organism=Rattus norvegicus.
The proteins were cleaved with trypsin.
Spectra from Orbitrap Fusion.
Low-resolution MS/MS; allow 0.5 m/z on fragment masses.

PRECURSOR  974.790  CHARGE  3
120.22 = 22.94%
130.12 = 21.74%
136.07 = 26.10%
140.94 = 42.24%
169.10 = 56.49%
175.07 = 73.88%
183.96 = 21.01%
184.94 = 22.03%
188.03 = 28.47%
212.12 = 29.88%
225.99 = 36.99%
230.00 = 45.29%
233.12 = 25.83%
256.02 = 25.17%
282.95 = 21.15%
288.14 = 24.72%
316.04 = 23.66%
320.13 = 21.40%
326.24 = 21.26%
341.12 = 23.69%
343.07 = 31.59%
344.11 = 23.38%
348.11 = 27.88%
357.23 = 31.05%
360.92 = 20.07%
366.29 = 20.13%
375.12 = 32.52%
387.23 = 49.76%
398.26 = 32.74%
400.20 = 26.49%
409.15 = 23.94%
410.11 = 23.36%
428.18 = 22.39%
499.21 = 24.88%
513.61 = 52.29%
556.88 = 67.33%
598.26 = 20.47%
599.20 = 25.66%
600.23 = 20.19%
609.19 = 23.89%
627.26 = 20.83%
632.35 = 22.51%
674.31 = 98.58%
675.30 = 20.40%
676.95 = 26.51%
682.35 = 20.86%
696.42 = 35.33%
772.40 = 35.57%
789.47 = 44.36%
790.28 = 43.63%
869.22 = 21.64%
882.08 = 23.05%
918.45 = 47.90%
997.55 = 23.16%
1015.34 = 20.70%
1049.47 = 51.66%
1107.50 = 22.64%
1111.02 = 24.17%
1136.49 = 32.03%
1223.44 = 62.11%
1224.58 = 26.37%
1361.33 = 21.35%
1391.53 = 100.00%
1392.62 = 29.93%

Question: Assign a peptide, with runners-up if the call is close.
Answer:
- NPYSLGASPAGPAFGGSPASSMEDASEVIR | 99%

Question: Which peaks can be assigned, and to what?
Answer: 136.07 imm Y, 175.07 y1+, 188.03 b3++, 212.12 b2+, 288.14 y2+, 375.12 b3+, 387.23 y3+, 499.21 y4-NH3+, 556.88 b12++, 632.35 b6+, 674.31 y6+, 675.30 y6+ 13C, 696.42 y13++, 789.47 y7+, 918.45 y8+, 1015.34 b11+, 1049.47 y9+, 1136.49 y10+, 1223.44 y11+, 1224.58 y11+ 13C, 1391.53 y13+, 1392.62 y13+ 13C

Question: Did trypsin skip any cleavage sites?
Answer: There are none.

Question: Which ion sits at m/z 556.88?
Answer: That peak, m/z 556.88, is b12++: the first 12 residues (NPYSLGASPAGP), charge 2+.

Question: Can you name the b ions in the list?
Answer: b2, b3, b6, b11 and b12.

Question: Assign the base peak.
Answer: At m/z 1391.53: y13+, corresponding to the last 13 residues (PASSMEDASEVIR), charge 1+.